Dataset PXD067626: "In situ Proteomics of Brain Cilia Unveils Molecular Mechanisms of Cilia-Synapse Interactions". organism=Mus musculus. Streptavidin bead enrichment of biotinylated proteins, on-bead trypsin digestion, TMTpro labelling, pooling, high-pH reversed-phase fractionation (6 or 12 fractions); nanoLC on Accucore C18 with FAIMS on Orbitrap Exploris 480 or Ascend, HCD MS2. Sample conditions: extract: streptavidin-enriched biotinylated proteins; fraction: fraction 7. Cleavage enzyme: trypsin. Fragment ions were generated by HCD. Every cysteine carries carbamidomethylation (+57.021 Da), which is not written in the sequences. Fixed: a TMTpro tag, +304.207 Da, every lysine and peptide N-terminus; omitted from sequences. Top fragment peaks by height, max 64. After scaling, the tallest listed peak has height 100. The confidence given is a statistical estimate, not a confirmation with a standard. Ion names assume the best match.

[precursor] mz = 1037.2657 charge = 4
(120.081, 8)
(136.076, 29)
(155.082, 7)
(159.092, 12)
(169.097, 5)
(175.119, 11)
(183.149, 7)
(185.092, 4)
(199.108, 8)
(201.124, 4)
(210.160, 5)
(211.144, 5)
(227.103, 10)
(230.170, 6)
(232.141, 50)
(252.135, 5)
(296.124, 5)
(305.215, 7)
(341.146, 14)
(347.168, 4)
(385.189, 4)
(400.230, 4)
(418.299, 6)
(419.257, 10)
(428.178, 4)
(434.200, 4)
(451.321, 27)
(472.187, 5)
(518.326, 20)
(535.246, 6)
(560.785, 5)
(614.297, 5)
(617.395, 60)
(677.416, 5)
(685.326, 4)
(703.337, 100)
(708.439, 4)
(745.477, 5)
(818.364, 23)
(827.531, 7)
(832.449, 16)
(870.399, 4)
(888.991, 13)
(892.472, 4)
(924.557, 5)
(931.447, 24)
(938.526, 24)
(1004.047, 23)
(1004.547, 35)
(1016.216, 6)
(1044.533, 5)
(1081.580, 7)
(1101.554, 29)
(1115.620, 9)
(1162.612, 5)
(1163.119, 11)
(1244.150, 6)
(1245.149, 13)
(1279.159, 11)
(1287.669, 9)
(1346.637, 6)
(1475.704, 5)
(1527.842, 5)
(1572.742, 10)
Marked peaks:
y(1) +R 175.119
y(2) +G 232.141
y(3) +D 347.168
y(4) +S 434.200
y(5) +T 535.246
y(7) +PA 703.337
y(8) +D 818.364
y(9) +L 931.447
y(10) +L 1044.533
y(11) +G 1101.554
y(13) +NM 1346.637
y(15) +PE 1572.742
b(1) +N 419.257
b(2) +V 518.326
b(3) +V 617.395
b(5) +PI 827.531
b(7) +CQ 1115.620
b(13) 2+ 832.449
b(14) 2+ +I 888.991
b(15) 2+ +V 938.526
b(16) 2+ +M 1004.047
b(19) 2+ +PGY 1162.612
b(20) 2+ +Y 1244.150
b(21) 2+ +S 1287.669
y(7)-H2O 685.326
b(21)-NH3 2+ 1279.159
internal PG 155.082
internal PA 169.097
internal PI-CO 183.149
internal PS 185.092
internal PE-CO 199.108
internal PI 211.144
internal PE 227.103
internal PEN 341.146
internal VMPG 385.189
internal SPEN 428.178
internal PENM 472.187
imm Y 136.076
cleaved tag 305.215
b(16) 2+ iso1 1004.547
b(19) 2+ iso1 1163.119
Shortlist:
1. NVVPICQPSAGVHIVMPGYYSPENMGLLDPATSDGR (99%)
Formula: C175[13C]7H286N46[15N]2O56S3
Calculated monoisotopic mass: 4145.0345 Da
Precursor mass error: -0.2 ppm
Explained intensity: 81%
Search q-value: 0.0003
Protein match: Glycerol-3-phosphate dehydrogenase, mitochondrial (Gpd2, Q64521)
Location: 304-339
Neutral mass: 4145.034 Da